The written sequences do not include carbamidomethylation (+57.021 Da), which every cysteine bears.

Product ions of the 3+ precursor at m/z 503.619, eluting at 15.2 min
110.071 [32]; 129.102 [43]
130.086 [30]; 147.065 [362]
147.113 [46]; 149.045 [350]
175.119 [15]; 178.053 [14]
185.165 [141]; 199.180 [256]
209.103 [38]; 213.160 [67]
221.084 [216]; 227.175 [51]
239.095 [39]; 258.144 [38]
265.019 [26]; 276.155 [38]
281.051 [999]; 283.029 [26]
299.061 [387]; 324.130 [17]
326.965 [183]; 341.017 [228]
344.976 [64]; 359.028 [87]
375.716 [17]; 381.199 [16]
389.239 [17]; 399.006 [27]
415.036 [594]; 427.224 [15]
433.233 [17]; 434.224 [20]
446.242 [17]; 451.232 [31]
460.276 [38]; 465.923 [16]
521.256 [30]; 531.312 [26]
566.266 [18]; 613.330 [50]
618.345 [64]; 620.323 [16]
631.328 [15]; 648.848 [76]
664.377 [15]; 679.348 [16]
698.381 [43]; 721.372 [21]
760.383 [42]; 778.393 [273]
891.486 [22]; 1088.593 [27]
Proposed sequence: IVAHDKNLSAAIEK
Posterior probability: 90%
Close rivals: none
Elemental formula: C66H113N19O21 | Neutral mass: 1507.835 Da | Order not shown by the fragments: D5-K6, N7-L8
Peak annotations:
110.071 [32] <Imm-H>; 129.102 [43] <y1-H2O>
130.086 [30] <y1-NH3>; 147.065 [362] <n/a>
147.113 [46] <y1>; 149.045 [350] <n/a>
175.119 [15] <n/a>; 178.053 [14] <n/a>
185.165 [141] <a2>; 199.180 [256] <n/a>
209.103 [38] <n/a>; 213.160 [67] <b2>
221.084 [216] <n/a>; 227.175 [51] <n/a>
239.095 [39] <n/a>; 258.144 [38] <y2-H2O>
265.019 [26] <n/a>; 276.155 [38] <y2>
281.051 [999] <n/a>; 283.029 [26] <n/a>
299.061 [387] <n/a>; 324.130 [17] <n/a>
326.965 [183] <n/a>; 341.017 [228] <n/a>
344.976 [64] <n/a>; 359.028 [87] <n/a>
375.716 [17] <n/a>; 381.199 [16] <b7-NH3 2+>
389.239 [17] <y3>; 399.006 [27] <n/a>
415.036 [594] <n/a>; 427.224 [15] <n/a>
433.233 [17] <n/a>; 434.224 [20] <n/a>
446.242 [17] <n/a>; 451.232 [31] <n/a>
460.276 [38] <y4>; 465.923 [16] <y13 3+>
521.256 [30] <n/a>; 531.312 [26] <y5>
566.266 [18] <n/a>; 613.330 [50] <y11 2+>
618.345 [64] <y6>; 620.323 [16] <n/a>
631.328 [15] <n/a>; 648.848 [76] <y12 2+>
664.377 [15] <b6>; 679.348 [16] <n/a>
698.381 [43] <y13 2+>; 721.372 [21] <n/a>
760.383 [42] <n/a>; 778.393 [273] <n/a>
891.486 [22] <n/a>; 1088.593 [27] <y10>
Likely also present: LIGTVSSAEK, charge 2, m/z 502.78; its peaks: b2 227.175, y4 434.224, y5 521.256, y6 620.323, y7 721.372, y8 778.393

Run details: Sample details: material: biological traces on historical clothing; extract: SDS-PAGE single band, trypsin digest. For digestion, trypsin was used. The data come from Orbitrap Astral.